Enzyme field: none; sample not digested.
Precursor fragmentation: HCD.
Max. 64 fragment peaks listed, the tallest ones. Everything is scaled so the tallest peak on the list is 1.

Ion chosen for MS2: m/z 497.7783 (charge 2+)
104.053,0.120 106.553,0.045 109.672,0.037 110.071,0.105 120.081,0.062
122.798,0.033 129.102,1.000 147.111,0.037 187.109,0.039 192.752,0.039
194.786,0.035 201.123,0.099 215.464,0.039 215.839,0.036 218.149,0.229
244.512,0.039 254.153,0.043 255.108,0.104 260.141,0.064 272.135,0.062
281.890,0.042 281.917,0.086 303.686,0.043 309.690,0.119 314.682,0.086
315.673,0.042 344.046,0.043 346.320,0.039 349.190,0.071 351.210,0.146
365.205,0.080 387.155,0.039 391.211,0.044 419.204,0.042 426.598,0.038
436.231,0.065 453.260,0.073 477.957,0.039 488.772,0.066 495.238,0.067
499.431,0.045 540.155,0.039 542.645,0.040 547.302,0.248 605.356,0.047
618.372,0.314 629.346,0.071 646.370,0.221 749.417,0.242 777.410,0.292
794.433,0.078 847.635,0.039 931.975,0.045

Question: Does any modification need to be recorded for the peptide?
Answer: No modifications to list.

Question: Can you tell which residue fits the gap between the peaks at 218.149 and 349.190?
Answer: The gap comes to 131.041. The residue that fits is methionine (M), residue mass 131.040.

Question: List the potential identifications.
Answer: DRFKVMKA
Conf.: 0.99

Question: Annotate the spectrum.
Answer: 104.053: imm. M; 120.081: imm. F; 201.123: y2-NH3; 218.149: y2; 255.108: b2-NH3; 272.135: b2; 314.682: b5-H2O++; 349.190: y3; 391.211: a3; 419.204: b3; 453.260: b7++; 488.772: precursor-H2O++; 547.302: b4; 618.372: a5; 629.346: b5-NH3; 646.370: b5; 749.417: a6; 777.410: b6

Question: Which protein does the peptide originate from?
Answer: Large ribosomal subunit protein eL14 (RPL14, P50914), residues 108 to 115.

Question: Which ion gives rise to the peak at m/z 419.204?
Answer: For m/z 419.204, the assignment is b3: the first 3 residues (DRF), charge 1+.

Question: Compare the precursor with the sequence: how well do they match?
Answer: Computed m/z 497.7788, giving -0.9 ppm error.

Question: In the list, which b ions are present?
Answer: b2, b3, b4, b5, b6 and b7.